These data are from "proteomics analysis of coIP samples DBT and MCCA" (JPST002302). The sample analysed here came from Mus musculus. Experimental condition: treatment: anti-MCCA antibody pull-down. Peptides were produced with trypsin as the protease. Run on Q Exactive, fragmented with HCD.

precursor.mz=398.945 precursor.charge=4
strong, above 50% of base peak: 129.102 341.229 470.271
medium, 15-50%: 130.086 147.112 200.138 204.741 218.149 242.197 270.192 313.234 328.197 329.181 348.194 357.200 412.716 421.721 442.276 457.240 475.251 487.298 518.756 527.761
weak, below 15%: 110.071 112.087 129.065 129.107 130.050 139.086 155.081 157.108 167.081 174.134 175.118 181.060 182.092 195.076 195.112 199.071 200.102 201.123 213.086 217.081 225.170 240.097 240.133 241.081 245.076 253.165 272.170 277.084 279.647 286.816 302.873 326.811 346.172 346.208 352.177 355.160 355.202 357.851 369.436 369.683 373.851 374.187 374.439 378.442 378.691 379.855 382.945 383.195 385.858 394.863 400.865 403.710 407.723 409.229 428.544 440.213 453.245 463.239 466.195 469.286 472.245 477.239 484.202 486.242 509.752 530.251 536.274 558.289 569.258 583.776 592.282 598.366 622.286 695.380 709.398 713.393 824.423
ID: (fo)-KLAEKDEEM(ox)EQAK
Reliability: 50%
Close rivals: KLAEK(fo)DEEM(ox)EQAK (20%); K(fo)LAEKDEEM(ox)EQAK (15%); another sequence or form (15%)
Annotated peaks, taking the likeliest candidate:
y1: 147.112
y2: 218.149
y3: 346.208
y4: 475.251
y5: 622.286
b5: 598.366
b6: 713.393
b6^2: 357.200
b7^2: 421.721
b8^2: 486.242
y1-NH3: 130.086
y2-H2O: 200.138
y2-NH3: 201.123
y3-H2O: 328.197
y3-NH3: 329.181
y4-H2O: 457.240
y5-CH4SO: 558.289
b6-H2O: 695.380
b6-H2O^2: 348.194
b7-H2O: 824.423
b7-H2O^2: 412.716
b8-H2O^2: 477.239
a1: 129.102
prec-CH4SO^4: 382.945
prec-CH4SO^4 M+1: 383.195